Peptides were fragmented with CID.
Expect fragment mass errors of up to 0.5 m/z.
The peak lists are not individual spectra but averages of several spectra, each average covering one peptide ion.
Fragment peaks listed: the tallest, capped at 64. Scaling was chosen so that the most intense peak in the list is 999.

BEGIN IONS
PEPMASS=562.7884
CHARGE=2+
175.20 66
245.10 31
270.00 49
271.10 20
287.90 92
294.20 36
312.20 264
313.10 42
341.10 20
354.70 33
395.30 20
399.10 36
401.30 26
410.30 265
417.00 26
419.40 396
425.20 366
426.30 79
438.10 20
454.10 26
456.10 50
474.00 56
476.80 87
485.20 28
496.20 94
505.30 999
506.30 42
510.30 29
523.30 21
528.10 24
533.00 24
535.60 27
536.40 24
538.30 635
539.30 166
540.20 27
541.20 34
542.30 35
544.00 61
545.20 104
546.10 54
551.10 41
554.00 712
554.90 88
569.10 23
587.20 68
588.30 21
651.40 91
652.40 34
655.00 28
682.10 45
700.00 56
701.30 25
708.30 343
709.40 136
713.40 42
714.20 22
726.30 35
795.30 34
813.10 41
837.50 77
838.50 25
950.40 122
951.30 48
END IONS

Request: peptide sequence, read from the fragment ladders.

A neutral mass of 1123.562 Da follows from the precursor at m/z 562.7884 with charge 2+.

Series: y; read from: C-terminus; start: water plus a proton (19.018):
y1 175.20: +156.18 = R
y2 312.20: +137.00 = H
y3 425.20: +113.00 = L/I
y4 538.30: +113.10 = L/I
y5 651.40: +113.10 = L/I
y6 708.30: +56.90 = G
y7 837.50: +129.20 = E
From: last y ion; to: whole peptide (MH+); difference: 287.07 = a gap that could be M + R, or T + W

b-ion series, N-terminus onward, starting at 1.007 (a proton):
b 287.90: +286.89 = a gap that could be M + R, or T + W
b 417.00: +129.10 = E
b 474.00: +57.00 = G
b 587.20: +113.20 = L/I
b 950.40: +363.20 = residues left unassigned
MH+ minus water minus the last b ion: 156.16 = R

The steps fix [286.89 Da]EGLLLHR, where a mass stands for residues that they leave open. Any L could be I.

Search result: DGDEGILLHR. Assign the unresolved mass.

- DGD: calculated 287.075, observed 286.89
Whole peptide: calculated 1123.562 Da, measured 1123.562.

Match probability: 0.99
Peaks accounted for: y1 175.20 | y2 312.20 | y3 425.20 | y4 538.30 | y5 651.40 | y6 708.30 | y7 837.50 | y7²⁺ 419.40 | y8²⁺ 476.80 | y9²⁺ 505.30 | b3 287.90 | b4 417.00 | b5 474.00 | b6 587.20 | b9 950.40 | y7-H2O²⁺ 410.30 | y9-H2O²⁺ 496.20 | b3-H2O 270.00 | b4-H2O 399.10 | b5-H2O 456.10 | b6-H2O 569.10 | b8-H2O 795.30 | prec-H2O²⁺ 554.00 | y3 M+1 426.30 | y4 M+1 539.30 | b6 M+1 588.30 | y5 M+1 652.40 | y6 M+1 709.40 | y7 M+1 838.50 | b9 M+1 951.30